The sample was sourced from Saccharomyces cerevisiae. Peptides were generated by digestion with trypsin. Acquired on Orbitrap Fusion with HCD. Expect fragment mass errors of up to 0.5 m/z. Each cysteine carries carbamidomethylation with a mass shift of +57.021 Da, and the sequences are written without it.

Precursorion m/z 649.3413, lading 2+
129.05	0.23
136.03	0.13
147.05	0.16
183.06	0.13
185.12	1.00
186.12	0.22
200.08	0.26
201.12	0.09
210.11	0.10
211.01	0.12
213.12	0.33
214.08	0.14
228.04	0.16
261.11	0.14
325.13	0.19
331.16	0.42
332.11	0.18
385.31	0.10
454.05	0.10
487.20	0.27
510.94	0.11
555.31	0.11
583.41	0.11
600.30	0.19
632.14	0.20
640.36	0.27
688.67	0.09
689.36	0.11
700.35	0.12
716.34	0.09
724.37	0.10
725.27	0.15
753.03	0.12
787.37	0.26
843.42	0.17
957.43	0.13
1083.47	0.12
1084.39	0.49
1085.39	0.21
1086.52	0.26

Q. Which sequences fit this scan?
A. QVNIDQPIENK
Reliability: very strong, 99%

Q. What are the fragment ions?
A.
- 147.05: y1
- 261.11: y2
- 600.30: y5
- 843.42: y7
- 228.04: b2
- 129.05: y1-H2O
- 210.11: b2-H2O
- 211.01: b2-NH3
- 325.13: b3-NH3
- 200.08: a2
- 640.36: parent-H2O^2

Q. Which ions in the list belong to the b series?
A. b2.

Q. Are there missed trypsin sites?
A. No site was missed.

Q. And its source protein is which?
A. Uncharacterized protein YMR124W (YMR124W, P39523), residues 473 to 483.

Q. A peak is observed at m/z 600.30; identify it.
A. The signal at m/z 600.30 corresponds to y5, namely the last 5 residues (PIENK), charge 1+.